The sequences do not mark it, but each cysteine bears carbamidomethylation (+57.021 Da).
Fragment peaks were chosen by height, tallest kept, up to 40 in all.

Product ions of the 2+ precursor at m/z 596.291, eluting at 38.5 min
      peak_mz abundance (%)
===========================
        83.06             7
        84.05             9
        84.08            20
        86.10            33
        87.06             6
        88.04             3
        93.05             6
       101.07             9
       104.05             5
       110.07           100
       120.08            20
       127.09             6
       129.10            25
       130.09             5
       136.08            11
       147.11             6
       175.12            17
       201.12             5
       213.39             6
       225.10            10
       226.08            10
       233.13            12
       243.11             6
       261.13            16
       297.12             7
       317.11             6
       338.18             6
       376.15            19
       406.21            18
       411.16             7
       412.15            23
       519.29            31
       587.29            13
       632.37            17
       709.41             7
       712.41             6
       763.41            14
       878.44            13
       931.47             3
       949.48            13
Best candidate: QNADMIISGSR
ID confidence: 0.99
Elemental formula: C47H82N16O18S
Theoretical neutral mass: 1190.5714 Da
Share of listed intensity explained: 49%
Peak assignments:
84.05 → imm Q-NH3
86.10 → imm L/I
87.06 → imm N
88.04 → imm D
101.07 → a1
104.05 → imm M
175.12 → y1
201.12 → int(IS)
225.10 → b2-H2O
226.08 → b2-NH3
243.11 → b2
297.12 → b3-NH3
406.21 → y4
411.16 → b4-H2O
412.15 → b4-NH3
519.29 → y5
587.29 → precursor-H2O²⁺
632.37 → y6
763.41 → y7
878.44 → y8
931.47 → y9-H2O
949.48 → y9

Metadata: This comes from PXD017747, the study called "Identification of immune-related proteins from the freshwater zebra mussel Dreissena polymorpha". The sample under study is from Dreissena polymorpha. The study looks for immune proteins of the zebra mussel Dreissena polymorpha by exposing pooled hemolymph ex vivo for 4 h to the protozoan Cryptosporidium parvum or to RNA poly I:C (a virus mimic), against unexposed controls. Hemocytes and plasma were analysed separately by label-free shotgun proteomics, with five replicates per condition and compartment. The digesting enzyme was trypsin. For these measurements the instrument was Q Exactive HF.